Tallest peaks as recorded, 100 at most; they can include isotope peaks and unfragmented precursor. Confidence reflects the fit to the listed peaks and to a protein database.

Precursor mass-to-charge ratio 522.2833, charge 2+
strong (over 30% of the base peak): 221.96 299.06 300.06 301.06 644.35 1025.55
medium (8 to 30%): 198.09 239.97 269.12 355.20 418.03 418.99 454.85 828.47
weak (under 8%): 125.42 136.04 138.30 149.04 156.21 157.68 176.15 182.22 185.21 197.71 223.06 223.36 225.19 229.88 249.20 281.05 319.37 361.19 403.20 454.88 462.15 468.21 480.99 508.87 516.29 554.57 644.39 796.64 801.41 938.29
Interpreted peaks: 198.09 -> b(2)-H2O, 269.12 -> b(3)-H2O, 403.20 -> y(3), 516.29 -> y(4), 644.35 -> y(5), 828.47 -> y(7)
Candidate peptides:
1. QSAIQLNNR	99%
Bond coverage: 4 of 8 | Measured neutral mass: 1042.552 Da

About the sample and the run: Sample source (organism): Arabidopsis thaliana. Conditions of this sample: strain: Col-0; extract: anti-YFP co-immunoprecipitate. Cleavage enzyme: trypsin. The data come from Q Exactive. The software merged each recognised isotope cluster into one peak at charge 1.